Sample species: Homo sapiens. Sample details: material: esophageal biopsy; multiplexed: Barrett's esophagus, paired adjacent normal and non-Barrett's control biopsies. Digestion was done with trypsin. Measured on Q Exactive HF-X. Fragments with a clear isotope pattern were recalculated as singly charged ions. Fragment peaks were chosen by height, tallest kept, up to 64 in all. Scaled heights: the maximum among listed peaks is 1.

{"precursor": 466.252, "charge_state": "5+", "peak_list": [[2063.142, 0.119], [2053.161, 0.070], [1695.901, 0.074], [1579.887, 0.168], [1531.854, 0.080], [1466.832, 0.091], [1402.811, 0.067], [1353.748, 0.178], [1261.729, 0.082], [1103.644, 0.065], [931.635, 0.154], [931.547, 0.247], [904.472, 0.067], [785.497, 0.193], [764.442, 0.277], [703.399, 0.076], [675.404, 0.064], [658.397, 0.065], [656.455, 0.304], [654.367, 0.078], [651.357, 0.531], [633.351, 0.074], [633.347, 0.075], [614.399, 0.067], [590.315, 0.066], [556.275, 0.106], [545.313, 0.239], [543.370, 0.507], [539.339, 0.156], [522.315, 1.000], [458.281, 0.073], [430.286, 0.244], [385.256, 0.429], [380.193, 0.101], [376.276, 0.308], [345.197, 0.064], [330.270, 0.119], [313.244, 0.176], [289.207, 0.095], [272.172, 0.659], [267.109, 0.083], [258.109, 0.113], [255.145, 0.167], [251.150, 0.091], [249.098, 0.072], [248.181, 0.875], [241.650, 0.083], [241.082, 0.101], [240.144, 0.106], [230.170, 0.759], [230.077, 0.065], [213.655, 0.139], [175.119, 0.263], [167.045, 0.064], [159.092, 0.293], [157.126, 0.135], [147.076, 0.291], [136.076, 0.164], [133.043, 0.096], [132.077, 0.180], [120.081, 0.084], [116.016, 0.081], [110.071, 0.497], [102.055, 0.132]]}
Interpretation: [TMT6plex]-NC[Carbamidomethyl]K[TMT6plex]DNLSSWLEHLPR
Estimated confidence: 90%
Chemical formula: C96[13C]8H165N27[15N]2O29S
Explained intensity: 42%
Cleavages seen: 6 of 14
From protein: Envoplakin (EVPL, Q92817)
Observed mass: 2326.224 Da
Identified fragments: y_1 = 175.12, y_2 = 272.17, y_3 = 385.26, y_4 = 522.32, y_5 = 651.36, y_6 = 764.44, y_2-NH3 = 255.15, y_5-H2O = 633.35, LEH internal = 380.19, imm(E) = 102.06, imm(H) = 110.07, imm(C(cam)) = 133.04, imm(W) = 159.09, tag ion = 230.17